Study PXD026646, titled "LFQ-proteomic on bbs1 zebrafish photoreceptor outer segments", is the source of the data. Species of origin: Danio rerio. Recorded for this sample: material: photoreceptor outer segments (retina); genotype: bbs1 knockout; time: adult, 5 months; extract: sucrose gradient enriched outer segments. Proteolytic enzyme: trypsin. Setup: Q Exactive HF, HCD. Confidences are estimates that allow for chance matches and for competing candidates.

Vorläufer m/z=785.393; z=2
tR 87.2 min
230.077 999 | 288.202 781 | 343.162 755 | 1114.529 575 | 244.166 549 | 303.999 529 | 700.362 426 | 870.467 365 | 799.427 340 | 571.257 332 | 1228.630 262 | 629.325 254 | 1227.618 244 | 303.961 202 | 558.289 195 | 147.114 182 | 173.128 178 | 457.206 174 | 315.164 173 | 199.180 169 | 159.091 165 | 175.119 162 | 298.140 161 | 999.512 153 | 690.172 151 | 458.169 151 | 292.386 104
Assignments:
* 147.114 = y1
* 244.166 = y2
* 558.289 = y6
* 629.325 = y7
* 700.362 = y8
* 799.427 = y9
* 870.467 = y10
* 999.512 = y11
* 1114.529 = y12
* 1227.618 = y13
* 230.077 = b2
* 343.162 = b3
* 315.164 = a3
* 1228.630 = y13 M+1
Candidates:
1. DNLLDEAVAAAGADPK - 99%
Mods: none
Molecular formula: C66H108N18O26
Theoretical neutral mass: 1568.7682 Da
Intensity explained: 63%
Bonds covered: 11 of 15
Protein: Cyclic nucleotide-gated channel cone photoreceptor subunit alpha isoform X1 (cnga3a, A0A8M2BDH8)
Residues: 682-697
Protein's organism: Danio rerio
Precursor neutral mass: 1568.771 Da